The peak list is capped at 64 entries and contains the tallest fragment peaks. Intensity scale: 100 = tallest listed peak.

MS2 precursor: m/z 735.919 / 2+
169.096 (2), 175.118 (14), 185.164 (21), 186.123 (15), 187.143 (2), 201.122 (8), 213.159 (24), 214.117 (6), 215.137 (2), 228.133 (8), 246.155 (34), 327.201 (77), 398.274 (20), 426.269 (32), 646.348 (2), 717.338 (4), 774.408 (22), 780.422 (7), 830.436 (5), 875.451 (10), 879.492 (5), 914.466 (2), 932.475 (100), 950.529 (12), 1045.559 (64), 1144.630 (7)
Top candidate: VLNVIGTGATLADAR [very high]
PTMs: none
Monoisotopic mass: 1469.8202 Da
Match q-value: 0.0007
Stretches of unproven order: V1-L2, G8-A9, T10-D13
Assignments: 175.118 [y1] | 246.155 [y2] | 646.348 [y6] | 774.408 [y8] | 875.451 [y9] | 932.475 [y10] | 1045.559 [y11] | 1144.630 [y12] | 213.159 [b2] | 327.201 [b3] | 426.269 [b4] | 914.466 [y10-H2O] | 185.164 [a2] | 398.274 [a4] | 186.123 [internal NV-CO] | 187.143 [internal TL-CO] | 214.117 [internal NV] | 215.137 [internal TL] | 228.133 [internal LN]

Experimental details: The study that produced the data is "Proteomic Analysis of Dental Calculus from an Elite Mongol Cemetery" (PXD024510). Conditions of this sample: organism: Homo sapiens; material: dental calculus (archaeological); extract: SP3 protein extraction, trypsin digest. The peptides result from digestion with trypsin. The instrument used was Q Exactive.